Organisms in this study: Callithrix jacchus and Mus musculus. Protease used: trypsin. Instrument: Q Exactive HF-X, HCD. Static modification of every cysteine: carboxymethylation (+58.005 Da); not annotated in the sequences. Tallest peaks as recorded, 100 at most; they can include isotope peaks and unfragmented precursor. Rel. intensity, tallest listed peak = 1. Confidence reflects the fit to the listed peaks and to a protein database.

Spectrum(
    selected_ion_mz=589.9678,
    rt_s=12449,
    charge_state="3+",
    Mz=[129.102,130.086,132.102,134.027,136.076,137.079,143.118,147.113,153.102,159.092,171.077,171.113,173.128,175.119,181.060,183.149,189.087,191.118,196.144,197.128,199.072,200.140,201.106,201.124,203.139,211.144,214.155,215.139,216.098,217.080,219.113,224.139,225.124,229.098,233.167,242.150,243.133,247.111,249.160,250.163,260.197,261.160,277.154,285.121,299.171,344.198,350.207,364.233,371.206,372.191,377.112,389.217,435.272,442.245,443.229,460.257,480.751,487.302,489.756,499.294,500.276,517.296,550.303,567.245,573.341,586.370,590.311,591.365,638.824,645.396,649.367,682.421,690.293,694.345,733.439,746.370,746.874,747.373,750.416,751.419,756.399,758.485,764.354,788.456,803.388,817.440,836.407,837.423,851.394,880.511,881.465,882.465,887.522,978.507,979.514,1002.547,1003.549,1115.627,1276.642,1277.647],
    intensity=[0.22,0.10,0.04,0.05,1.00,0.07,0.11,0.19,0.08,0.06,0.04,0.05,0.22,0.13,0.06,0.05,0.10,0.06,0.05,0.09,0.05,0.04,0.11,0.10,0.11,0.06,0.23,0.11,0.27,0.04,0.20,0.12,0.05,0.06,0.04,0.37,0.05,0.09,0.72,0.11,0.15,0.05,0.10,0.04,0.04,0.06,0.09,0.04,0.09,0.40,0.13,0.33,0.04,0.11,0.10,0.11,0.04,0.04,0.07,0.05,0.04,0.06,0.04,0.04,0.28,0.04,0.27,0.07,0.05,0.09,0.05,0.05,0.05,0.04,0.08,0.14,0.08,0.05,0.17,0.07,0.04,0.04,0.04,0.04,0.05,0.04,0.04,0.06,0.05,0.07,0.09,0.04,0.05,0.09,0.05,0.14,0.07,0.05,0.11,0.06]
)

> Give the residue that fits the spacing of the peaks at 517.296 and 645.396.
The observed gap, 128.100, agrees with the residue mass of lysine (K), 128.095.

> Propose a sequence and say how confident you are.
YISQCIDEIKQELK - 99%

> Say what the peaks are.
147.113 y1, 260.197 y2, 517.296 y4, 645.396 y5, 887.522 y7, 1002.547 y8, 1115.627 y9, 1276.642 y10, 638.824 y10++, 746.370 y12++, 277.154 b2, 129.102 y1-H2O, 130.086 y1-NH3, 500.276 y4-NH3, 694.345 y11-NH3++, 249.160 a2, 377.112 int(SQC), 136.076 Y immonium, 137.079 Y immonium iso1, 250.163 a2 iso1, 746.874 y12++ iso1, 747.373 y12++ iso2, 1003.549 y8 iso1, 1277.647 y10 iso1
Likely also present: SIPMTVDFIR/2 at m/z 589.81, with 175.119 y1, 201.124 b2, 435.272 y3, 649.367 y5, 750.416 y6, 978.507 y8